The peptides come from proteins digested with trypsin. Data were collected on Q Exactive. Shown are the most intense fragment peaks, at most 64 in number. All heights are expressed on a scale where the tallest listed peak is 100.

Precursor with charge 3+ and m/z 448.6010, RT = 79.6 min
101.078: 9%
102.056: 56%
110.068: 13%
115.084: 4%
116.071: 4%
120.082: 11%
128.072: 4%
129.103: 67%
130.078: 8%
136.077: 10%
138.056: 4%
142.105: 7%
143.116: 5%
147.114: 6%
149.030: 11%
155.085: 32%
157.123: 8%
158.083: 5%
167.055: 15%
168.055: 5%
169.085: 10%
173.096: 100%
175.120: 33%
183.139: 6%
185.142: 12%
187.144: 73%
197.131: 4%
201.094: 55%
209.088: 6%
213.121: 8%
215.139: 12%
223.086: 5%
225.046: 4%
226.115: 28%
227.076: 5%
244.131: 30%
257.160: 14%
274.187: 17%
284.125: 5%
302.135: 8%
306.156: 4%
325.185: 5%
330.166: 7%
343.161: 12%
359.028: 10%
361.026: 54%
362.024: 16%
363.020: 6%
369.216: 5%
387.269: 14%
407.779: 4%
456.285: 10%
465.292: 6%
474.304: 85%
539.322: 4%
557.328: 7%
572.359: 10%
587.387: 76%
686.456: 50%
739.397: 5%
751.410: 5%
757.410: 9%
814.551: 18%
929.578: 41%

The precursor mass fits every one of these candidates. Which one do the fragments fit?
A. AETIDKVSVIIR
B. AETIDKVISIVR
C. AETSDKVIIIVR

Best fit: B

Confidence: almost certain, 99%
Explained peaks: y4 at 474.304, y5 at 587.387, immonium E at 102.056, y6 at 686.456, y8 at 929.578, y1 at 175.120, y7 at 814.551, y2 at 274.187, y3 at 387.269, y2-NH3 at 257.160, y10 2+ at 572.359, internal IDKV at 456.285, b7 at 757.410, b3 at 302.135, internal TID at 330.166, y8 2+ at 465.292, b7-H2O at 739.397, b3-H2O at 284.125, y7 2+ at 407.779